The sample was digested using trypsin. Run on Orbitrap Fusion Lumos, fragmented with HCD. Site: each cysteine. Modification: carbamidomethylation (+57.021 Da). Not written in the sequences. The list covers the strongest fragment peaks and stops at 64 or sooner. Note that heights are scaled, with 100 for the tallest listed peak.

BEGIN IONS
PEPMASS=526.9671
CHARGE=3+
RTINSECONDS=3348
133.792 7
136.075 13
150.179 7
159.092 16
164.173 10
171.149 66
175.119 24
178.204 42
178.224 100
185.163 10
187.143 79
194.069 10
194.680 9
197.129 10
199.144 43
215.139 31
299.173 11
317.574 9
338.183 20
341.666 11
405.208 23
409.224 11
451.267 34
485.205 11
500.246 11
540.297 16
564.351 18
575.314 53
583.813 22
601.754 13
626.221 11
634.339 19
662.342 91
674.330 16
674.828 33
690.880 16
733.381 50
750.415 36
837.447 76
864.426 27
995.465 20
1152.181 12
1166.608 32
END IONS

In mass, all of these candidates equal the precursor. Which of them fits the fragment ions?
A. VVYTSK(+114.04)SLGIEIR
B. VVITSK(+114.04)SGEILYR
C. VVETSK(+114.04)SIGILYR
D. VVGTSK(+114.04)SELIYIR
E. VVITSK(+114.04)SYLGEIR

B - VVITSK(+114.04)SGEILYR.

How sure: 99%
Annotated peaks:
175.119: y1
338.183: y2
451.267: y3
564.351: y4
750.415: y6
837.447: y7
540.297: y8^2+
1166.608: y9
583.813: y9^2+
634.339: y10^2+
690.880: y11^2+
199.144: b2
171.149: a2
187.143: internal IT-CO
197.129: internal IT-H2O
215.139: internal IT
136.075: immonium Y